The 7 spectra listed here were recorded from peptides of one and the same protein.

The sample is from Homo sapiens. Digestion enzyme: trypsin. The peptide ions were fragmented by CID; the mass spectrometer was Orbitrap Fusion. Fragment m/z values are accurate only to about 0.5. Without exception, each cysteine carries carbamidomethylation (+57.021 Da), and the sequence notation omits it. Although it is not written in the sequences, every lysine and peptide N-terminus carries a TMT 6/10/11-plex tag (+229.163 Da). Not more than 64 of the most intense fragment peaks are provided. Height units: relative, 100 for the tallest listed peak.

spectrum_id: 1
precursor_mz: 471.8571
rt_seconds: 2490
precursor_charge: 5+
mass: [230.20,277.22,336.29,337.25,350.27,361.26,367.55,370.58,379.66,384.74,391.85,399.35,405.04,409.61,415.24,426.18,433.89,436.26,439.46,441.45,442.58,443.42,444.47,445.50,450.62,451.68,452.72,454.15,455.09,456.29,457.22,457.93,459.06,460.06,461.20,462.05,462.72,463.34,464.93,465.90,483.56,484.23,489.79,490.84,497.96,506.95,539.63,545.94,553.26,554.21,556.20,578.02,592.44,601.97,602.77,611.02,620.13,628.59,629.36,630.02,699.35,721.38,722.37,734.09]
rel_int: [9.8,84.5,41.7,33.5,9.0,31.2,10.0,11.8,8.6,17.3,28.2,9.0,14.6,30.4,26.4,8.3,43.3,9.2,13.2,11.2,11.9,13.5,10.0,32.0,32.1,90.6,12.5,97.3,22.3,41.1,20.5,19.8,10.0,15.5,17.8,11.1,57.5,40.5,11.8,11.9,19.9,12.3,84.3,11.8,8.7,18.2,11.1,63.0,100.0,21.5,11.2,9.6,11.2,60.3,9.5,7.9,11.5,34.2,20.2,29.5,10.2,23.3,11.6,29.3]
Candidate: HASSSPESPKPAPAPGSHR
ID confidence: 99%
Labelled peaks: b5++ (350.27), y3+ (399.35), y9++ (445.50), y4+ (456.29), b7++ (463.34), b10+++ (489.79), b8++ (506.95), b12+++ (545.94), y5+ (553.26), y5+ isotope (554.21), b14+++ (601.97), y16+++ (611.02), b5+ (699.35), y7+ (721.38), y7+ isotope (722.37), b10++ (734.09)

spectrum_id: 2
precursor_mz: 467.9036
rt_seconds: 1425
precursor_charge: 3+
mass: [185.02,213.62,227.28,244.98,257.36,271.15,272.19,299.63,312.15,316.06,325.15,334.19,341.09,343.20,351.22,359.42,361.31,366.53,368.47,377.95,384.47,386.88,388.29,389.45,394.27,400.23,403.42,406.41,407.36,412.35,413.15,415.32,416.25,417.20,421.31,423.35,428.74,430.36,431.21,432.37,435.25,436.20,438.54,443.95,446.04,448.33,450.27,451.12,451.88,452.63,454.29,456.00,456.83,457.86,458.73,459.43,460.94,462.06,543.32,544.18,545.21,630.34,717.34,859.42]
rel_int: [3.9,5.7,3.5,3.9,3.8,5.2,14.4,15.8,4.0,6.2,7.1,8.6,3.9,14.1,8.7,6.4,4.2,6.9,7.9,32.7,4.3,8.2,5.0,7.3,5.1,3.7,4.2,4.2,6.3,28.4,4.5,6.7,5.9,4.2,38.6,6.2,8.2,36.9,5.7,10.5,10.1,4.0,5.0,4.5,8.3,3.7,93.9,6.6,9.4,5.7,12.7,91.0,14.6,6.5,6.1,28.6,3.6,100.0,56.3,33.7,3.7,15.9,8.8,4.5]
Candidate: SHSGSSSPSPSR
ID confidence: 98%
Labelled peaks: y5++ (272.19), b4++ (299.63), b5++ (343.20), b6-H2O++ (377.95), b6++ (386.88), b7-H2O++ (421.31), b7++ (430.36), b2+ (454.29), parent-H2O+++ (462.06), y5+ (543.32), y6+ (630.34), y7+ (717.34), b7+ (859.42)

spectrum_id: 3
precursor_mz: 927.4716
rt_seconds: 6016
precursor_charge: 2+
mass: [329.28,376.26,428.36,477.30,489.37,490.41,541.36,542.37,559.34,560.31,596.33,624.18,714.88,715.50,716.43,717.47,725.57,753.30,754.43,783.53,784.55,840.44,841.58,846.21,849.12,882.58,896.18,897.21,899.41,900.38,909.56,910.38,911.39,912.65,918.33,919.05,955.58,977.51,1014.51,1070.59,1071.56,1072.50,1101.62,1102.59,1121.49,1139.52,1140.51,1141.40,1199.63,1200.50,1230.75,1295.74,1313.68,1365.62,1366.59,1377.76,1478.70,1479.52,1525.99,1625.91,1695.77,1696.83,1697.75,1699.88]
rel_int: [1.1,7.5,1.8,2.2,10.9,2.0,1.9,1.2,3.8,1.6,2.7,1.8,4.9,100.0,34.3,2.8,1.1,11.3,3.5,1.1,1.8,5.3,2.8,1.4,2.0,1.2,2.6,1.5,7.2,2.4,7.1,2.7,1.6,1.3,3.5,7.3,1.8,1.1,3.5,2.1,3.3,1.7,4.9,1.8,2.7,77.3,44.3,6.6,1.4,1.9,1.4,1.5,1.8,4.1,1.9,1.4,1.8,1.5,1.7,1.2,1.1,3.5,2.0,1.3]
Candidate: SCFESSPDPELK
ID confidence: 99%
Labelled peaks: y1+ (376.26), b2+ (477.30), y2+ (489.37), y2+ isotope (490.41), a3+ (596.33), y4+ (715.50), y4+ isotope (716.43), b4+ (753.30), b4+ isotope (754.43), b5+ (840.44), b5+ isotope (841.58), a6+ (899.41), y7+ (1014.51), y8+ (1101.62), y8+ isotope (1102.59), b8-H2O+ (1121.49), b8+ (1139.52), b8+ isotope (1140.51), b10+ (1365.62), b10+ isotope (1366.59), b11+ (1478.70), b11+ isotope (1479.52)

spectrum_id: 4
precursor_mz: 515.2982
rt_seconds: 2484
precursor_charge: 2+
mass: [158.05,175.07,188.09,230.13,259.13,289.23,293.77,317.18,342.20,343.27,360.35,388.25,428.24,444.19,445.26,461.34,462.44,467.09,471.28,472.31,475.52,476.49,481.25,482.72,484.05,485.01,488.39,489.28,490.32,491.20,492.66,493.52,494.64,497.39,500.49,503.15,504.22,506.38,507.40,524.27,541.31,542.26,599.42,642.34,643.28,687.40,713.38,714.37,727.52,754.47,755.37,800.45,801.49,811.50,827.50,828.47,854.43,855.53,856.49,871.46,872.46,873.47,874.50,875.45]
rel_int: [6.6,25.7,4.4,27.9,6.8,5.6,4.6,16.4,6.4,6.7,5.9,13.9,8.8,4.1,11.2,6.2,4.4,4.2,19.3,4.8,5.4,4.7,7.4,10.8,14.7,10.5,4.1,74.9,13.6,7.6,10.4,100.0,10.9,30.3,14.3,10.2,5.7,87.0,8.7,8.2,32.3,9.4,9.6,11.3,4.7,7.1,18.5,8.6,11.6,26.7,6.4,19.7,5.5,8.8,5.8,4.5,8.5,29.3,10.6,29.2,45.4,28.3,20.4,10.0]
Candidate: SATPPATR
ID confidence: 99%
Labelled peaks: y1-NH3+ (158.05), y1+ (175.07), y2-NH3+ (259.13), a1+ (289.23), b1+ (317.18), a2+ (360.35), b2+ (388.25), y4+ (444.19), a3+ (461.34), b3-H2O+ (471.28), b3-H2O+ isotope (472.31), b3+ (489.28), b3+ isotope (490.32), parent-H2O++ (506.38), y5-NH3+ (524.27), y5+ (541.31), y5+ isotope (542.26), y6+ (642.34), y6+ isotope (643.28), y7+ (713.38), y7+ isotope (714.37), b6+ (754.47), b6+ isotope (755.37), a7+ (827.50), b7+ (855.53), b7+ isotope (856.49)

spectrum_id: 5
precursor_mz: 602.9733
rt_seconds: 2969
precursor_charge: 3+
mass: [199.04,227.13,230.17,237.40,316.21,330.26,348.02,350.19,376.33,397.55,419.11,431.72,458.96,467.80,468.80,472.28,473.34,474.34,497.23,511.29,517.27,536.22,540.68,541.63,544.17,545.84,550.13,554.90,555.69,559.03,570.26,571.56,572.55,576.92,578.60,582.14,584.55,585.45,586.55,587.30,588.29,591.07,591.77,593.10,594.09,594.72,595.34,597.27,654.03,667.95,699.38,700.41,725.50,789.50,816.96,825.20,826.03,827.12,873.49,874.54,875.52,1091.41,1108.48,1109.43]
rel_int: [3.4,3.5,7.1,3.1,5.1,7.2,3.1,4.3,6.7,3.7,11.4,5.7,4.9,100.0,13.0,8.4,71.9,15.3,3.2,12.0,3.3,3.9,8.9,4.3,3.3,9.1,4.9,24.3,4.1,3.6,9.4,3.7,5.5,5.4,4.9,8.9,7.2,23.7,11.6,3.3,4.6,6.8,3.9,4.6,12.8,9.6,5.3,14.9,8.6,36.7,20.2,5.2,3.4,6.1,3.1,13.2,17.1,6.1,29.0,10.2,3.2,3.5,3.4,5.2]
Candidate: GRSECDSSPEPK
ID confidence: 99%
Labelled peaks: y1+ (376.33), b6++ (467.80), y2+ (473.34), y2+ isotope (474.34), b7++ (511.29), b8-H2O++ (545.84), b8++ (554.90), y3-NH3+ (585.45), y3-NH3+ isotope (586.55), b9-NH3++ or b9-H2O++ (594.72), parent-H2O+++ (597.27), b10++ (667.95), y4+ (699.38), y4+ isotope (700.41), y6+ (873.49), y6+ isotope (874.54), b8+ (1108.48)

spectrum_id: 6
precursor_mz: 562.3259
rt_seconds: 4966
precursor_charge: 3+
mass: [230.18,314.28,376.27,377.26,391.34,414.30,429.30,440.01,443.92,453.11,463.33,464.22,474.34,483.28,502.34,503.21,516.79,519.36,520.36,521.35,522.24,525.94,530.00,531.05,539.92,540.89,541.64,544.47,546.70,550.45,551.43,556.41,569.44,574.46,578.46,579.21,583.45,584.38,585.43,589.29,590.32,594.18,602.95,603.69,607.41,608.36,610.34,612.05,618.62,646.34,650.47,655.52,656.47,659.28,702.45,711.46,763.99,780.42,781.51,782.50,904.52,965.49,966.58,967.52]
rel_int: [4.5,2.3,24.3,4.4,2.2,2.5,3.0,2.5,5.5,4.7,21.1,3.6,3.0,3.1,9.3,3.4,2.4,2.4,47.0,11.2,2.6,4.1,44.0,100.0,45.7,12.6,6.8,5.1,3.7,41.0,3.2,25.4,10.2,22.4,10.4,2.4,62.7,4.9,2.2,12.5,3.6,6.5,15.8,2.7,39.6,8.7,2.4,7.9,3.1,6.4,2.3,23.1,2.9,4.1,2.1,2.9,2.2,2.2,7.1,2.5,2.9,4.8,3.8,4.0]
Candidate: AQTPPGPSLSGSK
ID confidence: 99%
Labelled peaks: y1+ (376.27), y1+ isotope (377.26), b6++ (391.34), b2+ (429.30), y2+ (463.33), y2+ isotope (464.22), b8++ (483.28), a3+ or y3-H2O+ (502.34), y3+ (520.36), y3+ isotope (521.35), y9++ (530.00), b9-H2O++ (531.05), b9++ (539.92), parent-H2O+++ (556.41), y10-H2O++ (569.44), b10-H2O++ (574.46), y10++ (578.46), b10++ (583.45), y4-H2O+ (589.29), b11-H2O++ (602.95), y4+ (607.41), y4+ isotope (608.36), b4-NH3+ (610.34), b12++ (655.52), y5-H2O+ (702.45), b6+ (781.51), b6+ isotope (782.50), y7+ (904.52), b8+ (965.49), b8+ isotope (966.58)

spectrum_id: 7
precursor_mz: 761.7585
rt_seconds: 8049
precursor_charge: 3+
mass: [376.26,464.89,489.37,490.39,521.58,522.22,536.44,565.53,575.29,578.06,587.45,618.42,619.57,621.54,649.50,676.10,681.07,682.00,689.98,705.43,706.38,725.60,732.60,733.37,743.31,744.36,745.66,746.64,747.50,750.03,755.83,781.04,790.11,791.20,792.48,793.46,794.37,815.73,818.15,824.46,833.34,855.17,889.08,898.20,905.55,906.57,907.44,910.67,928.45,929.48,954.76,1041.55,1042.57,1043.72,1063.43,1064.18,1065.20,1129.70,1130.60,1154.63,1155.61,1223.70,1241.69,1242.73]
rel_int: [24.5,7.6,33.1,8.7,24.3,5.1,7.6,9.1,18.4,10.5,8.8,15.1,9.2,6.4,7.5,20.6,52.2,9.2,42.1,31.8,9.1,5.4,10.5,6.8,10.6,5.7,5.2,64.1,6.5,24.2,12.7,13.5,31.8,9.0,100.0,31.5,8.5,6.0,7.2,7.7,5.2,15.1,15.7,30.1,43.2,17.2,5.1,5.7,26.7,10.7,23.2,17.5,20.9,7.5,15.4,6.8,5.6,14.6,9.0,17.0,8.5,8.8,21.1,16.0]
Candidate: SEEPAGQILSHLSSELK
ID confidence: 99%
Labelled peaks: y1+ (376.26), y2+ (489.37), y2+ isotope (490.39), b8++ (521.58), y8++ (565.53), b3+ (575.29), b9++ (578.06), y3+ (618.42), b10++ (621.54), b11-H2O++ (681.07), b11++ (689.98), y4+ (705.43), y4+ isotope (706.38), b5+ (743.31), b5+ isotope (744.36), b12++ (746.64), parent-H2O+++ (755.83), b13-H2O++ (781.04), b13++ (790.11), y5+ (792.48), y5+ isotope (793.46), b14-H2O++ (824.46), b14++ (833.34), y14++ (855.17), b15-H2O++ (889.08), b15++ (898.20), y6+ (905.55), y6+ isotope (906.57), y15-H2O++ (910.67), b7+ (928.45), b7+ isotope (929.48), b16++ (954.76), b8+ (1041.55), y7+ (1042.57), y7+ isotope (1043.72), y8+ (1129.70), y8+ isotope (1130.60), b9+ (1154.63), b9+ isotope (1155.61), b10+ (1241.69)

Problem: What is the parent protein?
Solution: Serine/arginine repetitive matrix protein 2 (SRRM2, Q9UQ35).